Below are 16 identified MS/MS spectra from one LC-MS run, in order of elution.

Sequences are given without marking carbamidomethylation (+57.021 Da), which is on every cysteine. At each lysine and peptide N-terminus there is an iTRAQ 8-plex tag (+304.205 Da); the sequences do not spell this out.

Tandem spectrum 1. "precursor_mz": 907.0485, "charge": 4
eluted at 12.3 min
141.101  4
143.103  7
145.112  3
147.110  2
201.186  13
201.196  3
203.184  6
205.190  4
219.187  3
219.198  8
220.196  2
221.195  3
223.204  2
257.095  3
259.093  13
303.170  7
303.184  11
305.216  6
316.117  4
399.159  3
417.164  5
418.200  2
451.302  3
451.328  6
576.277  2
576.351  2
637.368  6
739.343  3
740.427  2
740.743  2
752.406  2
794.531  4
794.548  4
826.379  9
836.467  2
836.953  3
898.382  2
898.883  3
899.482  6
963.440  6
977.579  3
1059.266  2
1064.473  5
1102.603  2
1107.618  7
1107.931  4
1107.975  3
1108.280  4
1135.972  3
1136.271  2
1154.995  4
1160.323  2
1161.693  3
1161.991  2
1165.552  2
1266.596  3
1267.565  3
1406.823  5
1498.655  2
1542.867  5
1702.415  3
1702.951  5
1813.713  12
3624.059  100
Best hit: GKPSTLVDKDEGPGKFDADK
Confidence in the match: 0.90
Could also be: none
Protein: Acetoacetyl-coenzyme A thiolase (ACAT, A0A0R4UZT6)
Peak assignments: 740.427: y12+++, 752.406: y4+, 794.531: b2+, 836.467: y10++, 899.482: y5+, 977.579: b10++, 1406.823: b8+, 1542.867: y9+

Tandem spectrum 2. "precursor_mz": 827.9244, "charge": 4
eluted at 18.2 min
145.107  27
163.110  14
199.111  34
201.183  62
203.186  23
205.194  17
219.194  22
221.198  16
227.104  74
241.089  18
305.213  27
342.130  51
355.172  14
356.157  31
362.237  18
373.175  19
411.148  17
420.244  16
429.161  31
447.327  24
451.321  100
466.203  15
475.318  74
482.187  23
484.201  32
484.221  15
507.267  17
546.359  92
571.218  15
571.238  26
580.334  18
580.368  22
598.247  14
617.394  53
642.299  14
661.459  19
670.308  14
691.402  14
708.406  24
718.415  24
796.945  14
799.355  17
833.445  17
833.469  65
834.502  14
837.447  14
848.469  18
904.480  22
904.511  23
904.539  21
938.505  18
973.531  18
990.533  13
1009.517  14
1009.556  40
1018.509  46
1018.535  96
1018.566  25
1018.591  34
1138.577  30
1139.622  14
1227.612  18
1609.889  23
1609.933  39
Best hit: GLAATDANPEEQPEDSAAVEATEQEK
Confidence in the match: 0.99
Could also be: none
Protein: Proton pump-interactor (Ahy_A08g040268, A0A445BYS0)
Peak assignments: 305.213: tag ion, 342.130: internal PED, 362.237: b1+, 429.161: internal PEDS, 447.327: a2+, 451.321: y1+, 475.318: b2+, 546.359: b3+, 571.238: internal PEDSAA, 580.368: y2+, 617.394: b4+, 691.402: y3-NH3+, 708.406: y3+, 833.469: b6+, 837.447: y4+, 904.511: b7+, 938.505: y5+, 1009.556: y6+, 1018.535: b8+, 1138.577: y7+, 1227.612: b10-NH3+

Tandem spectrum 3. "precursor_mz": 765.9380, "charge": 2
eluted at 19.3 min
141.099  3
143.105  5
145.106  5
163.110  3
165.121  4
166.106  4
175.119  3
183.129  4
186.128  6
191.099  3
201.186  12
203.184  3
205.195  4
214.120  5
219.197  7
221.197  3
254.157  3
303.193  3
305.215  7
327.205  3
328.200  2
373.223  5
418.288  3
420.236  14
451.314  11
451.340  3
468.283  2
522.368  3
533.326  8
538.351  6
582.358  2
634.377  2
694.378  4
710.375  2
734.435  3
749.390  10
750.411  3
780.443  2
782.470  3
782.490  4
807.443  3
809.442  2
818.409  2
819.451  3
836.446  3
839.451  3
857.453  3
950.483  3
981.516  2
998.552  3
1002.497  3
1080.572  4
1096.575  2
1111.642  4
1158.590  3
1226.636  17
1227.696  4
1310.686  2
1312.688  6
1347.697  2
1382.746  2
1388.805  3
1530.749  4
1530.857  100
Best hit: DLTDSLMK
Confidence in the match: 0.98
Could also be: none
Peak assignments: 305.215: tag ion, 420.236: b1+, 451.314: y1+, 533.326: b2+, 582.358: y2+, 634.377: b3+, 749.390: b4+, 782.470: y4+, 818.409: b5-H2O+, 836.446: b5+, 981.516: y6-NH3+, 998.552: y6+, 1080.572: b7+, 1111.642: y7+

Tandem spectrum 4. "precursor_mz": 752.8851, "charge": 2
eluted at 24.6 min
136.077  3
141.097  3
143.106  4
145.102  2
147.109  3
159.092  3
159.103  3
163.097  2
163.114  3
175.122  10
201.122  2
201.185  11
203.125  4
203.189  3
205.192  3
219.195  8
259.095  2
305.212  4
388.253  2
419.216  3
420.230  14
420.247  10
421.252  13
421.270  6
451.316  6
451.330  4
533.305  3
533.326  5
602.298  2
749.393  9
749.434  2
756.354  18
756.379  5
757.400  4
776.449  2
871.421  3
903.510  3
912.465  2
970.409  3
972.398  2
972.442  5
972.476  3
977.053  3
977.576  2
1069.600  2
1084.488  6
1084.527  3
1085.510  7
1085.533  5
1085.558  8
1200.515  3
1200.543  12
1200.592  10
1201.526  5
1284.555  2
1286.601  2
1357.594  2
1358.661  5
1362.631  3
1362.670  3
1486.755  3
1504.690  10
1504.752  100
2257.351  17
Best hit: DITDYGDFVR
Confidence in the match: 0.99
Could also be: none
Peak assignments: 136.077: Imm-Y, 175.122: y1+, 305.212: tag ion, 420.247: b1+, 421.252: y3+, 533.326: b2+, 749.393: b4+, 756.379: y6+, 912.465: b5+, 972.442: y8+, 1084.527: b7+, 1085.533: y9+

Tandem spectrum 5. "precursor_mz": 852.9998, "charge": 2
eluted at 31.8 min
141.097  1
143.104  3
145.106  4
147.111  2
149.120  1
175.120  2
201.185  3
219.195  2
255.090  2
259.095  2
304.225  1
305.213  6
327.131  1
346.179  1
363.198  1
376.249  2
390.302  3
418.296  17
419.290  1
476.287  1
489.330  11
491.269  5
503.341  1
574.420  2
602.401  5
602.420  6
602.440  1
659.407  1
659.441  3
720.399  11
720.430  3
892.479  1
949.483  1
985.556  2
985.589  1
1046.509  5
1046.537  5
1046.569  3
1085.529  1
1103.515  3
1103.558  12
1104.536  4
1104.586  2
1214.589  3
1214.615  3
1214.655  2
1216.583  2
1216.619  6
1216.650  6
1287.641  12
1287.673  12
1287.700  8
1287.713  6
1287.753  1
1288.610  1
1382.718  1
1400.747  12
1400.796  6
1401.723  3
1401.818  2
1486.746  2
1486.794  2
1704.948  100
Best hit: IALGPGGDLMLTSR
Confidence in the match: 0.99
Could also be: none
Peak assignments: 175.120: y1+, 305.213: tag ion, 327.131: internal PGGD, 346.179: y3-NH3+, 363.198: y3+, 390.302: a1+, 418.296: b1+, 476.287: y4+, 489.330: b2+, 574.420: a3+, 602.420: b3+, 659.441: b4+, 720.399: y6+, 949.483: y9+, 985.556: b8+, 1046.537: y10+, 1085.529: y11-H2O+, 1103.558: y11+, 1216.650: y12+, 1287.673: y13+

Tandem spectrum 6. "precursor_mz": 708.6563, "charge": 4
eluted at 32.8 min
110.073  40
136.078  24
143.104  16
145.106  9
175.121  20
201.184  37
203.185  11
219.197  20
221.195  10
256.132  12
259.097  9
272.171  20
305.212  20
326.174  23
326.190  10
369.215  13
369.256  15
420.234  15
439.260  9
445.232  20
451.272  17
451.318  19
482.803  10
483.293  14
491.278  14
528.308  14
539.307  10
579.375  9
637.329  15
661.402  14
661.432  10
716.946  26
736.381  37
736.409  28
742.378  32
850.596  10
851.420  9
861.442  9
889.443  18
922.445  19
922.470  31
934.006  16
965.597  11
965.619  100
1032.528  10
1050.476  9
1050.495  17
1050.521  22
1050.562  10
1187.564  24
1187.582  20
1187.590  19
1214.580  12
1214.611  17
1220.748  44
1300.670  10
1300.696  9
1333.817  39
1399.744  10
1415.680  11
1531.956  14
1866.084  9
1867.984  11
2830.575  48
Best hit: KLDPSAIVVLHQADVGEYLR
Confidence in the match: 0.99
Could also be: none
Protein: 60S ribosome subunit biogenesis protein NIP7 homolog (Ahy_A04g017394, A0A444WN65)
Peak assignments: 110.073: Imm-H, 136.078: Imm-Y, 175.121: y1+, 305.212: tag ion, 369.215: internal PSAI, 369.256: b1++, 451.272: y3+, 637.329: y5+, 716.946: b8++, 736.409: y6+, 850.596: b2+, 851.420: y7+, 922.470: y8+, 934.006: y17++, 965.619: b3+, 1032.528: y9-H2O+, 1050.521: y9+, 1187.582: y10+, 1220.748: b6+, 1300.670: y11+, 1333.817: b7+, 1399.744: y12+, 1531.956: b9+

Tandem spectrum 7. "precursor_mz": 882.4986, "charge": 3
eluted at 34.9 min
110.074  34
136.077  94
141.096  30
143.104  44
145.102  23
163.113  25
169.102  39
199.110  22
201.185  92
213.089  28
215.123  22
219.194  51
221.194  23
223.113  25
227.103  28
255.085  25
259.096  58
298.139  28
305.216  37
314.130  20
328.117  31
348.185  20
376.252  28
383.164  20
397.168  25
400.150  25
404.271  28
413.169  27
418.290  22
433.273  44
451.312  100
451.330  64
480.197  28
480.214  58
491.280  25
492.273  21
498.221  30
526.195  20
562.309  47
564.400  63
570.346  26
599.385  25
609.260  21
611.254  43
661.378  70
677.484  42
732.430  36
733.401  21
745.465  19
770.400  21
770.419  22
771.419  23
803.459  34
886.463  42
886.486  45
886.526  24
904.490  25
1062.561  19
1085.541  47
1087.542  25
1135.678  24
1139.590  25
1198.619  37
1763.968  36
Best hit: GEAVAATYAFGPAEDDVIIK
Confidence in the match: 0.90
Could also be: none
Peak assignments: 136.077: Imm-Y, 298.139: internal PAE, 451.312: y1+, 491.280: b2+, 562.309: b3+, 564.400: y2+, 661.378: b4+, 677.484: y3+, 732.430: b5+, 803.459: b6+, 886.486: b7-H2O+, 904.490: b7+

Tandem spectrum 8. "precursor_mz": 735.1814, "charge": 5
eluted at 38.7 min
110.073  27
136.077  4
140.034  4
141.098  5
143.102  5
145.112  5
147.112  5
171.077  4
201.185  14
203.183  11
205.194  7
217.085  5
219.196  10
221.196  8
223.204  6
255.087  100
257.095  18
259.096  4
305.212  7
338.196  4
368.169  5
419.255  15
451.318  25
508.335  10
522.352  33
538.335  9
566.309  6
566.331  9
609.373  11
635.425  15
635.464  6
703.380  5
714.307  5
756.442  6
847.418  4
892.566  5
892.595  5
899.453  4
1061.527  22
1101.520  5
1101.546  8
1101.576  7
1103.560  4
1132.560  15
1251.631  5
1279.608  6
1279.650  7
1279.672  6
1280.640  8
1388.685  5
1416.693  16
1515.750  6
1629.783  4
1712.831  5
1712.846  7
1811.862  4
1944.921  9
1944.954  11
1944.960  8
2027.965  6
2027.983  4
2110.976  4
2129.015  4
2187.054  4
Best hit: NFHGSVDAFHVNTVDTTGAGDSFVGSLLAK
Confidence in the match: 0.90
Could also be: none
Peak assignments: 110.073: Imm-H, 305.212: tag ion, 419.255: b1+, 451.318: y1+, 522.352: y2+, 538.335: a2+, 566.331: b2+, 703.380: b3+, 892.566: y6+, 1061.527: b7+, 1132.560: b8+, 1251.631: a9+, 1279.650: b9+, 1416.693: b10+, 1515.750: b11+, 1629.783: b12+, 1712.846: b13-H2O+, 1944.954: b15+, 2027.983: b16-H2O+, 2129.015: b17-H2O+, 2187.054: b18-NH3+

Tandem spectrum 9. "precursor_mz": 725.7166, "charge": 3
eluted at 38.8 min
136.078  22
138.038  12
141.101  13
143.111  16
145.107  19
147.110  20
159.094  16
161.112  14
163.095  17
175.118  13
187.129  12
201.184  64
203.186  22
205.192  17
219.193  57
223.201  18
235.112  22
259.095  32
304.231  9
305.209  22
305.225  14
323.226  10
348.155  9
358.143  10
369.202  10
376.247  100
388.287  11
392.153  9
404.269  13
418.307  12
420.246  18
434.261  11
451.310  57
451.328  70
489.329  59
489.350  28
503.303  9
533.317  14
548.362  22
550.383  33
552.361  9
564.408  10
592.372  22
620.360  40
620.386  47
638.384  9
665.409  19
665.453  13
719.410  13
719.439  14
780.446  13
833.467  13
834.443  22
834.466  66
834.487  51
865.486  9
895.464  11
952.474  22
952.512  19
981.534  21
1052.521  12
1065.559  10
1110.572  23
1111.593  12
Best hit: AIMVDFELGDDDVK
Confidence in the match: 0.99
Could also be: none
Peak assignments: 305.209: tag ion, 376.247: b1+, 451.310: y1+, 489.329: b2+, 550.383: y2+, 592.372: a3+, 665.409: y3+, 719.439: b4+, 780.446: y4+, 834.466: b5+, 895.464: y5+, 952.474: y6+, 981.534: b6+, 1065.559: y7+, 1110.572: b7+

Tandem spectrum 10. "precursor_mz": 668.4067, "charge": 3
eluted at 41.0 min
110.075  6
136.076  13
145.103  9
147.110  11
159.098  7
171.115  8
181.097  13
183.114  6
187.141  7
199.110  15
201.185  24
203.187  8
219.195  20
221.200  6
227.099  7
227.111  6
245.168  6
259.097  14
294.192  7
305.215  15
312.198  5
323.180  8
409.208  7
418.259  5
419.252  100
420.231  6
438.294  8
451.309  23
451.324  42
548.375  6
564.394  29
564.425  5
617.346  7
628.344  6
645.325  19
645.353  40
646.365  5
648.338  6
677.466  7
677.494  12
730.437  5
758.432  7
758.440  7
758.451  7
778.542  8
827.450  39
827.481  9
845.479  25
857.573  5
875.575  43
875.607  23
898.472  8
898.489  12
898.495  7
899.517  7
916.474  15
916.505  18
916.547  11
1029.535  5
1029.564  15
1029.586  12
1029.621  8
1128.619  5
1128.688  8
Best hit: NPEISALVPTLLK
Confidence in the match: 0.99
Could also be: none
Peak assignments: 181.097: internal PT-H2O, 199.110: internal PT, 305.215: tag ion, 419.252: b1+, 438.294: y5++, 451.324: y1+, 564.394: y2+, 617.346: a3+, 645.353: b3+, 677.494: y3+, 730.437: a4+, 758.432: b4+, 778.542: y4+, 827.450: b5-H2O+, 845.479: b5+, 857.573: y5-H2O+, 875.575: y5+, 898.495: b6-H2O+, 916.505: b6+, 1029.586: b7+

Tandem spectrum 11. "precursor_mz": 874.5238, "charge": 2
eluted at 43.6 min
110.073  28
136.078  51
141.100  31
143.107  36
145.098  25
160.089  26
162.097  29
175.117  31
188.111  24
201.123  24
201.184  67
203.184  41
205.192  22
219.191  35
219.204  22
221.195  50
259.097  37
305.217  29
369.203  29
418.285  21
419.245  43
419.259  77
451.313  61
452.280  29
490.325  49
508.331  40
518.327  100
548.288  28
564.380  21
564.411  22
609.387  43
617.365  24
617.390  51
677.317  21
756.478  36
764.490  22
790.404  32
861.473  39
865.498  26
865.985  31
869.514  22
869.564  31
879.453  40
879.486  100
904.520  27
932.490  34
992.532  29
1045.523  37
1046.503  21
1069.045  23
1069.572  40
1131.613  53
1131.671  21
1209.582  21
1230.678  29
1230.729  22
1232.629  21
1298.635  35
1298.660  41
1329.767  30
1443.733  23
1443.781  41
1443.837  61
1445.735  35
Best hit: NVVFDIFTGK
Confidence in the match: 0.99
Could also be: none
Peak assignments: 419.259: b1+, 451.313: y1+, 490.325: a2+, 508.331: y2+, 518.327: b2+, 609.387: y3+, 617.390: b3+, 861.473: b5-H2O+, 865.498: prec-H2O++, 865.985: prec-NH3++, 879.486: b5+, 1131.613: y7+, 1329.767: y9+

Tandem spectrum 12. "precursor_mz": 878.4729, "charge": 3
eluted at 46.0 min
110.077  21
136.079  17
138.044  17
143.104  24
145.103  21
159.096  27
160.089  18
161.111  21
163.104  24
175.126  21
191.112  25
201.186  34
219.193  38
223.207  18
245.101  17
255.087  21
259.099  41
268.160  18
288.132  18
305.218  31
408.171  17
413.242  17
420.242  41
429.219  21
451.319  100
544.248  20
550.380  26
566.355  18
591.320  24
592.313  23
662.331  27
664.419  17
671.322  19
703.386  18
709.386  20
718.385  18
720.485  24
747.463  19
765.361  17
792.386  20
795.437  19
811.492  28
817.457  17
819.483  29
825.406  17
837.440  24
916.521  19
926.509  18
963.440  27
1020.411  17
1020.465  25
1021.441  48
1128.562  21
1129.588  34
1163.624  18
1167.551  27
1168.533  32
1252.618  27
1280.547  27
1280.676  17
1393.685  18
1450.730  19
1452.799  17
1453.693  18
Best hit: DGNAEGNGFLLLDSDFNVK
Confidence in the match: 0.90
Could also be: none
Protein: Methanethiol oxidase (Ahy_B04g069106, A0A444ZBQ0)
Peak assignments: 420.242: b1+, 451.319: y1+, 550.380: y2+, 662.331: b4+, 664.419: y3+, 811.492: y4+, 926.509: y5+, 1128.562: y7+

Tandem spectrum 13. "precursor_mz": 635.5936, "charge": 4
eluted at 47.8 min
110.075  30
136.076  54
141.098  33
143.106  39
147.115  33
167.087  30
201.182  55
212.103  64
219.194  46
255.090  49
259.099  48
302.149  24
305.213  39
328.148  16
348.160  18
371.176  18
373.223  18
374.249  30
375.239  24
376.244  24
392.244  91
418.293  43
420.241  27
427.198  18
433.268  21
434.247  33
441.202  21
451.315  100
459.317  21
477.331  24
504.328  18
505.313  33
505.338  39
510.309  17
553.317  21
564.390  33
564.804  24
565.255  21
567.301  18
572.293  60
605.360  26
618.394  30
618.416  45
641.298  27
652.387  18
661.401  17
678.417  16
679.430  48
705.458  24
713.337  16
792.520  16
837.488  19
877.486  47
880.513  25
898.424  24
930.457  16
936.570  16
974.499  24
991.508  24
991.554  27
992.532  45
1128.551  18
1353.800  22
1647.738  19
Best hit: SIISGDNPGFMPNILDIK
Confidence in the match: 0.99
Could also be: none
Peak assignments: 302.149: internal PGF, 305.213: tag ion, 392.244: b1+, 451.315: y1+, 477.331: a2+, 505.338: b2+, 618.416: b3+, 679.430: y3+, 705.458: b4+, 792.520: y4+, 877.486: b6+, 974.499: b7-NH3+, 991.554: b7+

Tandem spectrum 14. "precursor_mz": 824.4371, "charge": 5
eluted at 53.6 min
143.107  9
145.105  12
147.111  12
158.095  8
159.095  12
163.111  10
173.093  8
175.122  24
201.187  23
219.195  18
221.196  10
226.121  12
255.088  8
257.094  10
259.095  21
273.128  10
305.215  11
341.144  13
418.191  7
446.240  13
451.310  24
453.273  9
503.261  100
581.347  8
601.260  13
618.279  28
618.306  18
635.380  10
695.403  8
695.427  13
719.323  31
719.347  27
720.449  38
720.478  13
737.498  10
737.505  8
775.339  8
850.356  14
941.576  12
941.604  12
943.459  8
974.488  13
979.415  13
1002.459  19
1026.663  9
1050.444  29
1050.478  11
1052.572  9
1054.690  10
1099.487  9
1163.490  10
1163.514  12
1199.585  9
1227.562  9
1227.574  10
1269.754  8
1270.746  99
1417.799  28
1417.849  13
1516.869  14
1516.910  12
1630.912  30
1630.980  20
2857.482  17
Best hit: KFGITDFVNPQDYDRPVQQVIAEMTNGGVDR
Confidence in the match: 0.90
Could also be: none
Peak assignments: 158.095: y1-NH3+, 175.122: y1+, 305.215: tag ion, 341.144: internal PQD, 446.240: y4+, 503.261: y5+, 737.505: b1+, 775.339: internal PQDYDR, 941.604: b3+, 1054.690: b4+, 1270.746: b6+, 1417.849: b7+, 1516.910: b8+, 1630.912: b9+, 2857.482: b19+

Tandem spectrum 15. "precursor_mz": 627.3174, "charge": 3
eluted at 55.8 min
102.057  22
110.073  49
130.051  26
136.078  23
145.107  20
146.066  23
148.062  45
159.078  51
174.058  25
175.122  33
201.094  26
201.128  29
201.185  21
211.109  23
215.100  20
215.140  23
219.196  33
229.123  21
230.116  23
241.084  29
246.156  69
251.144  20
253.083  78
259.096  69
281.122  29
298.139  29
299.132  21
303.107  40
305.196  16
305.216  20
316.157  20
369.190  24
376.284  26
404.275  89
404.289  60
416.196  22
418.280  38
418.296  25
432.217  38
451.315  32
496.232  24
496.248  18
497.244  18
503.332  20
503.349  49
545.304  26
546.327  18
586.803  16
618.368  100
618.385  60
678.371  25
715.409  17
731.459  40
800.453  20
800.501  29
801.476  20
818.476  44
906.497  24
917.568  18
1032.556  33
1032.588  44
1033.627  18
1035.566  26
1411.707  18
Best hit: VVDLSVDLSAASAAEE
Confidence in the match: 0.90
Could also be: none
Protein: Guanosine nucleotide diphosphate dissociation inhibitor (Ahy_B03g062363, A0A444ZU42)
Peak assignments: 130.051: y1-H2O+, 148.062: y1+, 230.116: internal SAA, 259.096: y2-H2O+, 376.284: a1+, 404.275: b1+, 503.349: b2+, 618.385: b3+, 731.459: b4+, 917.568: b6+, 1032.588: b7+

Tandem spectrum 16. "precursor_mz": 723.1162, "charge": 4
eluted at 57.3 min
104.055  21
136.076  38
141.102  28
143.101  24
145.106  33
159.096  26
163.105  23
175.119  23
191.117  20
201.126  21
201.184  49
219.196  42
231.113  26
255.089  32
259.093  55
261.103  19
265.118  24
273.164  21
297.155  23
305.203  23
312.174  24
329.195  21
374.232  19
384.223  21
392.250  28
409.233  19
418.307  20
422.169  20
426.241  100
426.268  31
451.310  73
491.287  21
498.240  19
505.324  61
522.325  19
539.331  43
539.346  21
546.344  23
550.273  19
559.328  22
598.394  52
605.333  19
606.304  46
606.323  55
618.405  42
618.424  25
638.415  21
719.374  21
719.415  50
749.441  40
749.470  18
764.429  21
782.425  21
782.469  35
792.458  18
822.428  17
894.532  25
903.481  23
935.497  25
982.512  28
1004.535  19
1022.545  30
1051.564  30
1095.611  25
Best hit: WDLPSFFFTYEEEPAQFK
Confidence in the match: 0.90
Could also be: none
Protein: Glycosyltransferase (Ahy_B04g073560, A0A444ZQR5)
Peak assignments: 136.076: Imm-Y, 451.310: y1+, 491.287: b1+, 598.394: y2+, 606.323: b2+, 719.415: b3+, 894.532: y5+, 903.481: b5+
Likely also present: SILMEGSLVETQSILEAGSVLPPGR, 4+, precursor 722.64. Ions: 175.119: y1+, 426.241: y4+, 505.324: b2+, 539.331: y5+, 1022.545: b7+, 1095.611: y11+

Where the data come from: The analysed material came from Arachis hypogaea. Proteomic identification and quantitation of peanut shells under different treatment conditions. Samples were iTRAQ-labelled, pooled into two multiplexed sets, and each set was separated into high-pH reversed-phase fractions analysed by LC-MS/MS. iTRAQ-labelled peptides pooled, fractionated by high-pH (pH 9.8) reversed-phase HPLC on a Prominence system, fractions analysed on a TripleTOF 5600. Conditions of this sample: run type: fraction series; material: shell; extract: high-pH reversed-phase peptide fraction; itraq channels: mixed treatment conditions. Cleavage enzyme: trypsin. Instrument for these spectra: TripleTOF 5600.